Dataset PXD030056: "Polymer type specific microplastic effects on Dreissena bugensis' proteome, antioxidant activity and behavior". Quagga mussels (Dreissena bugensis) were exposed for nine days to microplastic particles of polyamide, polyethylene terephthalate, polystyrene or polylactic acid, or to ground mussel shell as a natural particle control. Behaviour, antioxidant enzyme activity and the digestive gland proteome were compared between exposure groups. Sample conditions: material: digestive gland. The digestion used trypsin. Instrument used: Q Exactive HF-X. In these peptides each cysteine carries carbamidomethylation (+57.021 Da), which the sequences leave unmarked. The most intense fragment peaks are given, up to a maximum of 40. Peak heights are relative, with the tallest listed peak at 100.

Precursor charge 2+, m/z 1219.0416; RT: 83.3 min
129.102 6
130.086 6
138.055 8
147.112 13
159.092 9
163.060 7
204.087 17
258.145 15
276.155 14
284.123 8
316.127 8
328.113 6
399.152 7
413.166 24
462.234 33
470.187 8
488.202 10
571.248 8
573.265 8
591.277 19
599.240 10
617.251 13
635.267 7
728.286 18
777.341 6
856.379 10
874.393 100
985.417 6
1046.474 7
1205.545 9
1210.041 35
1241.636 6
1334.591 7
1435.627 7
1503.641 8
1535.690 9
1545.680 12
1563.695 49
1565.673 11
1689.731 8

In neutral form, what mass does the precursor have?
The neutral mass is 2436.069 Da, from (m/z − 1.00728) × 2.

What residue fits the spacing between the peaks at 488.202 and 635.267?
Here the gap is 147.065, a match for phenylalanine (F) with its residue mass of 147.068.

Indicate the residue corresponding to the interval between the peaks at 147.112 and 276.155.
The gap equals 129.043 and corresponds to glutamate (E), which has a residue mass of 129.043.

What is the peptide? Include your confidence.
ESEAAFIADRDETQPGEEWEK (confidence 99%)

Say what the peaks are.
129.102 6 y1-H2O
130.086 6 y1-NH3
138.055 8 unknown
147.112 13 y1
159.092 9 immonium W
163.060 7 unknown
204.087 17 unknown
258.145 15 y2-H2O
276.155 14 y2
284.123 8 internal-PGE
316.127 8 internal-EW
328.113 6 b3-H2O
399.152 7 b4-H2O
413.166 24 internal-PGEE
462.234 33 y3
470.187 8 b5-H2O
488.202 10 b5
571.248 8 unknown
573.265 8 y4-H2O
591.277 19 y4
599.240 10 unknown
617.251 13 b6-H2O
635.267 7 b6
728.286 18 internal-PGEEWE
777.341 6 y6
856.379 10 y7-H2O
874.393 100 y7
985.417 6 y8-NH3
1046.474 7 y18²⁺
1205.545 9 b11
1210.041 35 precursor-H2O²⁺
1241.636 6 unknown
1334.591 7 b12
1435.627 7 b13
1503.641 8 unknown
1535.690 9 a14
1545.680 12 b14-H2O
1563.695 49 b14
1565.673 11 unknown
1689.731 8 y14

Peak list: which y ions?
y1, y2, y3, y4, y6, y7, y14 and y18.